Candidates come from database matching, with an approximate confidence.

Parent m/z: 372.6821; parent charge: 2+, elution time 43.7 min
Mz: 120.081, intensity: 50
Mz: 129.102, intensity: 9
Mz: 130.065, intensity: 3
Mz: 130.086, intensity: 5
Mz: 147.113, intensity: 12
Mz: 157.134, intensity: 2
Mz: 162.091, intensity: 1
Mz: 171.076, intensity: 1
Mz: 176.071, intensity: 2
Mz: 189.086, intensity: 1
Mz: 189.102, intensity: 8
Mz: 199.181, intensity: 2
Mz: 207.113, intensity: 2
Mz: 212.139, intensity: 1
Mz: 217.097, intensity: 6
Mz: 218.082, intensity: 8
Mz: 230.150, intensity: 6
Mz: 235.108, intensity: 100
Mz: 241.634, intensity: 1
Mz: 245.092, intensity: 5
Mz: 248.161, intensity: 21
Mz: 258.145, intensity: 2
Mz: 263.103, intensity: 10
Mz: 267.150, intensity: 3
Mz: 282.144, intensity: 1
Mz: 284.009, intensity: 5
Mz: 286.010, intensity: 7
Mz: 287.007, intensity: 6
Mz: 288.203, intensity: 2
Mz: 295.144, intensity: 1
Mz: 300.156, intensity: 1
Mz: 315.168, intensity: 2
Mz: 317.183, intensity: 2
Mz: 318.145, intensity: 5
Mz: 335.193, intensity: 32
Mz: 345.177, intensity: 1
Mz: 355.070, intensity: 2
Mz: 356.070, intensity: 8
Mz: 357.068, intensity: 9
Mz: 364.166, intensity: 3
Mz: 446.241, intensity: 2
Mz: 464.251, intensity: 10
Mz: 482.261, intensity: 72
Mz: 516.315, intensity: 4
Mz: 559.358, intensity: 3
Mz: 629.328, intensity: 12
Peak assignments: 120.081 [immonium F], 129.102 [y1-H2O], 130.086 [y1-NH3], 147.113 [y1], 171.076 [int ST-H2O], 189.086 [int ST], 230.150 [y2-H2O], 235.108 [a2], 241.634 [y4++], 245.092 [b2-H2O], 248.161 [y2], 263.103 [b2], 267.150 [int FF-CO], 295.144 [int FF], 315.168 [y5++], 317.183 [y3-H2O], 335.193 [y3], 364.166 [parent-NH3++], 464.251 [y4-H2O], 482.261 [y4], 629.328 [y5]
Rank 1: N[Deamidated]FFSTK [confident, 99%]
PTMs: deamidation on N1 | Elemental formula: C35H49N7O11 | Monoisotopic mass: 743.3490 Da | Precursor mass error: +0.9 ppm | Matched intensity: 80% | Bond coverage: 5 of 5 | Observed mass: 743.350 Da | Residues whose order the peaks leave open: none

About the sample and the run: Organism of origin: Homo sapiens. The digest was prepared with trypsin. The peptide ions were fragmented by HCD.